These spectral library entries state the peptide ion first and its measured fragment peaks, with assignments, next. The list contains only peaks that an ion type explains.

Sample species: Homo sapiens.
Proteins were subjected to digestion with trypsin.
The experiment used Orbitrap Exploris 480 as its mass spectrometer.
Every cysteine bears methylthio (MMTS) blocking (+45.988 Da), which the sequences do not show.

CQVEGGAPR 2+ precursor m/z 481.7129
122.009; 21% "a1"
175.120; 5% "y1"
255.143; 13% "y2-NH3"
278.063; 63% "b2"
400.231; 9% "y4"
457.251; 51% "y5"
568.283; 11% "y6-H2O"
586.294; 68% "y6"
685.362; 100% "y7"
Certainty: 99%